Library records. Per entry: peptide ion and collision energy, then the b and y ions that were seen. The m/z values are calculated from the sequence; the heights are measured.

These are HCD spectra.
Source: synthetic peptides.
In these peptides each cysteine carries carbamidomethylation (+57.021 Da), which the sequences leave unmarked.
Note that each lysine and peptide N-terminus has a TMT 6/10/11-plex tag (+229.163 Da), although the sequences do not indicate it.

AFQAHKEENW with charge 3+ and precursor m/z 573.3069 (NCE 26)
571.348	1000 <b6^2>
700.390	513 <b8^2>
647.371	487 <b4>
757.412	410 <b9^2>
934.483	410 <y5>
635.869	359 <b7^2>
576.334	333 <b3>
536.275	282 <y6^2>
392.719	256 <b5^2>
205.097	205 <y1>
319.140	180 <y2>
1071.542	103 <y6>
301.207	77 <b1>
448.276	77 <b2>

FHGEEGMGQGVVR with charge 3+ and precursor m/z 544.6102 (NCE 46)
257.652	1000 <b2^2>
377.239	830 <b1>
175.119	440 <y1>
615.357	400 <y6>
286.163	380 <b3^2>
514.298	290 <b2>
430.277	250 <y4>
350.684	240 <b4^2>
571.319	200 <b3>
803.419	170 <y8>
443.716	150 <b6^2>
700.362	110 <b4>
274.187	100 <y2>
415.206	80 <b5^2>
558.336	70 <y5>
746.398	70 <y7>
886.426	60 <b6>
932.462	60 <y9>
829.404	50 <b5>
373.256	30 <y3>
1118.526	20 <y11>

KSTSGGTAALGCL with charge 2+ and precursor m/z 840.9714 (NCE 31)
610.356	1000 <b9^2>
574.837	440 <b8^2>
666.898	400 <b10^2>
695.409	240 <b11^2>
292.133	160 <y2>
539.319	120 <b7^2>
775.424	120 <b12^2>
1219.705	100 <b9>
1148.668	70 <b8>
349.154	60 <y3>
462.238	40 <y4>
1077.630	40 <b7>
1332.789	40 <b10>
1389.810	40 <b11>
587.428	30 <b1>
488.795	20 <b6^2>
533.275	20 <y5>
862.540	20 <b4>
674.460	10 <b2>
919.561	10 <b5>
976.583	10 <b6>

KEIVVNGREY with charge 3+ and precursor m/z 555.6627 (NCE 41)
358.739	1000 <b2^2>
464.815	770 <b4^2>
415.281	700 <b3^2>
514.349	360 <b5^2>
737.358	340 <y6>
836.426	320 <y7>
571.371	290 <b6^2>
599.882	250 <b7^2>
182.081	210 <y1>
949.510	210 <y8>
1078.553	210 <y9>
638.289	190 <y5>
716.471	120 <b2>
294.218	110 <b1^2>
524.246	100 <y4>
928.623	90 <b4>
829.555	80 <b3>
587.428	50 <b1>
467.225	40 <y3>

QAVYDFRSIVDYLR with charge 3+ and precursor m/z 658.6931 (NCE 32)
584.827	1000 <y9^2>
806.425	260 <b5>
451.266	130 <y3>
762.406	100 <b11^2>
175.119	50 <y1>
358.229	30 <b1>
528.334	30 <b3>
429.266	20 <b2>
555.301	20 <b7^2>
843.938	20 <b12^2>
665.362	10 <y5>
691.398	10 <b4>
865.478	10 <y7>
900.480	10 <b13^2>

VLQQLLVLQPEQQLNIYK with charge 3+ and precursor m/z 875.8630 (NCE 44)
698.440	1000 <b4>
811.524	720 <b5>
924.608	530 <b6>
539.339	460 <y2>
570.381	440 <b3>
376.276	380 <y1>
442.323	300 <b2>
329.239	280 <b1>
1023.676	220 <b7>
766.466	190 <y4>
652.423	140 <y3>
879.550	100 <y5>
1136.760	60 <b8>
1361.763	40 <y9>
1007.609	30 <y6>
1135.667	10 <y7>